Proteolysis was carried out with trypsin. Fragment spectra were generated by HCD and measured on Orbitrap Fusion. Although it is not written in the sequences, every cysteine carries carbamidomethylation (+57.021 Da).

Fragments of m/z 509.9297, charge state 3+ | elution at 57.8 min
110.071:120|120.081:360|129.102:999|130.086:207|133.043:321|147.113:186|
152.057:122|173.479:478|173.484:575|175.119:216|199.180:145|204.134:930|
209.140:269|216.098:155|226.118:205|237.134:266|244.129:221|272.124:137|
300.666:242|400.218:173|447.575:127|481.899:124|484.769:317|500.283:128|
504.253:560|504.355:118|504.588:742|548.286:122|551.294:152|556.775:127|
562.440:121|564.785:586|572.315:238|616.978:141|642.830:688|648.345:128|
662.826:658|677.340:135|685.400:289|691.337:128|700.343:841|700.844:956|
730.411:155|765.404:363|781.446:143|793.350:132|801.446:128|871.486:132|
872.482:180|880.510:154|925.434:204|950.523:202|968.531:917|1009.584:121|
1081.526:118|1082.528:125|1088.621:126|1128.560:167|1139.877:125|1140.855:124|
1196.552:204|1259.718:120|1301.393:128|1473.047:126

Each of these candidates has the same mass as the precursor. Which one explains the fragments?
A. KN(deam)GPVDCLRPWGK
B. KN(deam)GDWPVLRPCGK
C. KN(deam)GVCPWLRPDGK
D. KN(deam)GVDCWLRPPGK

Which one? C, KN(deam)GVCPWLRPDGK.

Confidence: 0.99
Fragment annotation:
y1-H2O: 129.102
y1-NH3: 130.086
imm C(cam): 133.043
y1: 147.113
y2: 204.134
b2-H2O: 226.118
b2: 244.129
int(N(deam)GV): 272.124
b4: 400.218
y8++: 484.769
p-NH3+++: 504.253
p-NH3+++ M+1: 504.588
y9++: 564.785
y5: 572.315
y11++: 642.830
b11++: 662.826
y6: 685.400
b12++: 691.337
y12++: 700.343
y12++ M+1: 700.844
int(PWLRPD): 765.404
y7: 871.486
y8-H2O: 950.523
y8: 968.531
y9: 1128.560